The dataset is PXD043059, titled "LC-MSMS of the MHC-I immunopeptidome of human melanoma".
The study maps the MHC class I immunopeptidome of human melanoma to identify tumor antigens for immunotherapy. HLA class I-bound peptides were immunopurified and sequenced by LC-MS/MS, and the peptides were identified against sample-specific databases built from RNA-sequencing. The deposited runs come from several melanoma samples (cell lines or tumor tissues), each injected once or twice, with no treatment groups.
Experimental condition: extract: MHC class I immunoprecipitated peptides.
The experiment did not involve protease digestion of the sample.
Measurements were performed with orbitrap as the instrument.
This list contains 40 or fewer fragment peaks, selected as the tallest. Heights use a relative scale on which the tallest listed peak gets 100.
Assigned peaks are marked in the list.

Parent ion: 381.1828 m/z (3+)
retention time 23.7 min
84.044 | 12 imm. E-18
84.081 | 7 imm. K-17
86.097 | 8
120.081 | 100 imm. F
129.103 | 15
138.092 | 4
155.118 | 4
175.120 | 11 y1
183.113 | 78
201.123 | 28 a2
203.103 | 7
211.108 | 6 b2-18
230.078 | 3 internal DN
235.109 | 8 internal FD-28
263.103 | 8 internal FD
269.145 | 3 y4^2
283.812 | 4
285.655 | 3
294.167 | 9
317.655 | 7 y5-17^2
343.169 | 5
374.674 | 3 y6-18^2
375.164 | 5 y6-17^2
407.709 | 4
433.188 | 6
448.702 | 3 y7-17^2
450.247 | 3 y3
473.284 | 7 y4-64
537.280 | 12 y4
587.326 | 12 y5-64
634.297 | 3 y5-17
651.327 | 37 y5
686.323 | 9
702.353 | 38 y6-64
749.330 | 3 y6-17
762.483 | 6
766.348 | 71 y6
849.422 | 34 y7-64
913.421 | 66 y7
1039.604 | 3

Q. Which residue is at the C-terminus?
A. R, arginine.

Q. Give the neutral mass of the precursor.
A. Computed: 1140.527 Da. Method: (m/z − 1.00728) × 3.

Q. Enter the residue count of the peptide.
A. Its length is 9 residues.

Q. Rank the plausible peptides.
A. EVFDNSM[+15.9949]KR
Estimated confidence: 99%

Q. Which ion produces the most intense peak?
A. m/z 120.081 is assigned as imm. F, that is, the immonium ion of phenylalanine.